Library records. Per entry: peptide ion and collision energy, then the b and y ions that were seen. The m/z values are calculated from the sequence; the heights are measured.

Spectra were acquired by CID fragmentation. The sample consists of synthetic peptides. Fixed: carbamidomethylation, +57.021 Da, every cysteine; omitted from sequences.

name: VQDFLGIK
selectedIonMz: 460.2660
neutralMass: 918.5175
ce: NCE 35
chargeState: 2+
mz: [147.113, 228.134, 317.218, 343.161, 410.732, 430.302, 577.371, 603.314, 692.398, 773.419, 820.456]
height: [0.020, 0.230, 0.050, 0.040, 0.120, 0.020, 0.080, 0.010, 1.000, 0.030, 0.120]
ion: ["y1", "b2", "y3", "b3", "y7 2+", "y4", "y5", "b5", "y6", "b7", "y7"]

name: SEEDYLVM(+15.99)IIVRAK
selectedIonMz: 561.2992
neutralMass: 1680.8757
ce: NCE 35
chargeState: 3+
mz: [217.082, 423.765, 473.319, 529.841, 611.373, 668.886, 733.408, 797.929]
height: [0.070, 0.010, 0.020, 0.030, 0.040, 0.060, 1.000, 0.040]
ion: ["b2", "y7 2+", "y4", "y9 2+", "y10 2+", "y11 2+", "y12 2+", "y13 2+"]

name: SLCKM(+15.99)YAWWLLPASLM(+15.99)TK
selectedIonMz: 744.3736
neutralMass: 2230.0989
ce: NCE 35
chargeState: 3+
mz: [382.205, 395.196, 438.747, 489.249, 508.280, 528.736, 588.328, 595.312, 621.775, 636.284, 666.349, 678.317, 681.368, 716.886, 734.859, 763.402, 783.386, 798.418, 799.348, 818.904, 862.420, 870.385, 871.936, 876.486, 918.962, 935.983, 989.570, 992.480, 1015.999, 1043.004, 1056.464, 1242.543, 1355.628, 1468.712]
height: [0.090, 0.020, 0.040, 0.020, 0.030, 0.020, 0.040, 0.040, 0.130, 0.020, 0.030, 0.550, 0.060, 0.060, 0.610, 1.000, 0.030, 0.010, 0.020, 0.040, 0.030, 0.050, 0.030, 0.180, 0.050, 0.010, 0.060, 0.030, 0.010, 0.030, 0.070, 0.020, 0.020, 0.040]
ion: ["y7 2+", "y3", "y8 2+", "b4", "y4", "b8 2+", "y10 2+", "y5", "b9 2+", "b5", "y6", "b10 2+", "y11 2+", "y12 2+", "b11 2+", "y7", "b12 2+", "y13 2+", "b6", "b13 2+", "b14 2+", "b7", "y14 2+", "y8", "b15 2+", "y15 2+", "y9", "b16 2+", "y16 2+", "b17 2+", "b8", "b9", "b10", "b11"]

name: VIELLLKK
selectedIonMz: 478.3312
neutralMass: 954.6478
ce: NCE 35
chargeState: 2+
mz: [147.113, 213.160, 275.208, 342.202, 372.255, 388.292, 428.797, 455.286, 501.376, 568.370, 614.460, 681.455, 743.503, 809.549, 856.587]
height: [0.060, 0.220, 0.040, 0.080, 0.040, 0.100, 0.170, 0.100, 0.100, 0.120, 0.200, 0.110, 1.000, 0.060, 0.070]
ion: ["y1", "b2", "y2", "b3", "y6 2+", "y3", "y7 2+", "b4", "y4", "b5", "y5", "b6", "y6", "b7", "y7"]

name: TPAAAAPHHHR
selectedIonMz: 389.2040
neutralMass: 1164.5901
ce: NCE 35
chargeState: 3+
mz: [175.119, 199.108, 225.122, 270.145, 293.651, 312.178, 341.182, 342.178, 359.188, 377.696, 413.215, 427.717, 449.237, 483.256, 484.252, 496.246, 532.779, 580.309, 683.348, 717.368]
height: [0.077, 0.088, 0.022, 0.055, 0.099, 0.989, 0.088, 0.264, 0.198, 0.154, 0.198, 0.011, 0.264, 0.022, 1.000, 0.022, 0.176, 0.011, 0.022, 0.011]
ion: ["y1", "b2", "y3 2+", "b3", "y4 2+", "y2", "b4", "y5 2+", "b8 2+", "y6 2+", "y7 2+", "b9 2+", "y3", "b6", "y9 2+", "b10 2+", "y10 2+", "b7", "y5", "b8"]

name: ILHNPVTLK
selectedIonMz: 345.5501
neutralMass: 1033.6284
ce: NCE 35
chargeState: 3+
mz: [147.113, 227.175, 239.642, 260.197, 279.186, 288.169, 336.208, 337.703, 361.245, 364.234, 388.227, 404.737, 444.769, 460.313, 461.279, 478.277, 557.366, 575.330, 671.409]
height: [0.086, 0.029, 0.086, 0.029, 0.129, 0.043, 0.071, 0.271, 1.000, 0.043, 0.014, 0.229, 0.014, 0.029, 0.686, 0.071, 0.057, 0.057, 0.029]
ion: ["y1", "b2", "b4 2+", "y2", "y5 2+", "b5 2+", "y6 2+", "b6 2+", "y3", "b3", "b7 2+", "y7 2+", "b8 2+", "y4", "y8 2+", "b4", "y5", "b5", "y6"]

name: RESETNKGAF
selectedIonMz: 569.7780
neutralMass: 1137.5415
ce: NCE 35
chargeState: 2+
mz: [166.086, 237.123, 286.151, 294.145, 373.183, 383.690, 422.240, 423.209, 451.720, 487.239, 502.226, 536.283, 603.273, 637.330, 717.316, 845.411, 853.405, 902.433, 982.448]
height: [0.050, 0.030, 0.070, 0.030, 0.050, 0.010, 0.140, 0.200, 0.430, 1.000, 0.320, 0.030, 0.250, 0.070, 0.430, 0.480, 0.020, 0.030, 0.020]
ion: ["y1", "y2", "b2", "y3", "b3", "y7 2+", "y4", "b7 2+", "b8 2+", "b9 2+", "b4", "y5", "b5", "y6", "b6", "b7", "y8", "b8", "y9"]